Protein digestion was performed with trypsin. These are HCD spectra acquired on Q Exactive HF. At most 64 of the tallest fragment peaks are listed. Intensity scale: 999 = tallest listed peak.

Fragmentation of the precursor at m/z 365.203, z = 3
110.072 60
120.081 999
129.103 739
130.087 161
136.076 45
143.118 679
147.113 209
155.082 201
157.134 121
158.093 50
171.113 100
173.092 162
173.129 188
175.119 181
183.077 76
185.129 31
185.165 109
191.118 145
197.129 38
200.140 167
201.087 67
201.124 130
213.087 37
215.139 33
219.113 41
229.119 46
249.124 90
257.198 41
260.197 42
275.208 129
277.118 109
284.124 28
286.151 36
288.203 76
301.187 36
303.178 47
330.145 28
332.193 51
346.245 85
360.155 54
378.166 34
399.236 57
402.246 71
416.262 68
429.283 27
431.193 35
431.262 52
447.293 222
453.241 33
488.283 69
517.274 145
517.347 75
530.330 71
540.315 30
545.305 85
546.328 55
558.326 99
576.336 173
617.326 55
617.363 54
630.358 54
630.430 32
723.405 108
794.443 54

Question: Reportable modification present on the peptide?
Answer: None.

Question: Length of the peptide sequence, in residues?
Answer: Peptide length = 10 residues.

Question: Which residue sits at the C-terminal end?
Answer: Lysine, written K.

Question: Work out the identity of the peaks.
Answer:
147.113 y1 +K
275.208 y2 +K
346.245 y3 +A
447.293 y4 +T
576.336 y5 +E
723.405 y6 +F
794.443 y7 +A
171.113 b2 +AV
129.103 y1-18
130.087 y1-17
257.198 y2-18
429.283 y4-18
558.326 y5-18
453.241 y8-18^2+
143.118 a2
155.082 TA-18 internal
173.092 TA internal
183.077 EA-18 internal
191.118 AF-28 internal
200.140 AK internal
201.087 EA internal
201.124 VE-28 internal
219.113 AF internal
229.119 VE internal
249.124 FE-28 internal
277.118 FE internal
301.187 TAK internal
360.155 FET-18 internal
378.166 FET internal
120.081 imm(F)

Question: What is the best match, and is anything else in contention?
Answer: AVEAFETAKK - 99%

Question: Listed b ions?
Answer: b2.

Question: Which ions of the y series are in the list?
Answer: y1, y2, y3, y4, y5, y6 and y7.

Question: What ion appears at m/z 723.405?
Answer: That's y6 at m/z 723.405, in other words the last 6 residues (FETAKK), charge 1+.

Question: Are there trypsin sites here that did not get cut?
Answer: Yes, 1: after K9.